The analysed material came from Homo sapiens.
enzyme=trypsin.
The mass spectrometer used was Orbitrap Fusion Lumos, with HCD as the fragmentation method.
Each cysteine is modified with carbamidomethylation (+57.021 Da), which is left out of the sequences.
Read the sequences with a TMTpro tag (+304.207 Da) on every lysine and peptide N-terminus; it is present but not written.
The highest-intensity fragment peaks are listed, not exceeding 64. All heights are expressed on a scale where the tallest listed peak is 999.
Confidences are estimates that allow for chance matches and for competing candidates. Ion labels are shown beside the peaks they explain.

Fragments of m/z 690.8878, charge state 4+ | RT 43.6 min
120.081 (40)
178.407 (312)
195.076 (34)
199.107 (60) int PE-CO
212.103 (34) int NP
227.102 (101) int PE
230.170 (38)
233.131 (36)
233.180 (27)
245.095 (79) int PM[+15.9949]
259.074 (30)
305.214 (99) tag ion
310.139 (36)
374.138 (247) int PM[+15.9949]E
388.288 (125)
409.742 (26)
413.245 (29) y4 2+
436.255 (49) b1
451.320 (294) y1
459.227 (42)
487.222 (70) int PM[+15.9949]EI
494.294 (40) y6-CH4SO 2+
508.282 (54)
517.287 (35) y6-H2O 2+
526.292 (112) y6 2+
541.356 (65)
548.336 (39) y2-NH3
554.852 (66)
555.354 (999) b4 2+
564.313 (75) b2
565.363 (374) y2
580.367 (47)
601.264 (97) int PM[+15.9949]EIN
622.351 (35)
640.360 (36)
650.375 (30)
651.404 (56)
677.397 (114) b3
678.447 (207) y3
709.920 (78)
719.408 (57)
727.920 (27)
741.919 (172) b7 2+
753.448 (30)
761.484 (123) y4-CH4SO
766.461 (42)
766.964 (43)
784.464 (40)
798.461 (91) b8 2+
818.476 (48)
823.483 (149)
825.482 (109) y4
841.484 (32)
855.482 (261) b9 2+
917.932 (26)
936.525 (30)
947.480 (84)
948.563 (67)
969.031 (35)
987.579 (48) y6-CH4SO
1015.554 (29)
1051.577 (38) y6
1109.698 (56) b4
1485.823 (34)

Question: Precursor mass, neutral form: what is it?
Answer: It comes to 2759.522 Da, via (m/z − 1.00728) × 4.

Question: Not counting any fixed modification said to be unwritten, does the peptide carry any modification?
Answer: Yes. Present: oxidation on M6 and oxidation on M12.

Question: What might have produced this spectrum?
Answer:
#1 MQLKPM[+15.9949]EINPEM[+15.9949]LNK, 99%

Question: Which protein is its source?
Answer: Ubiquitin carboxyl-terminal hydrolase isozyme L1 (UCHL1, P09936), residues 1 to 15.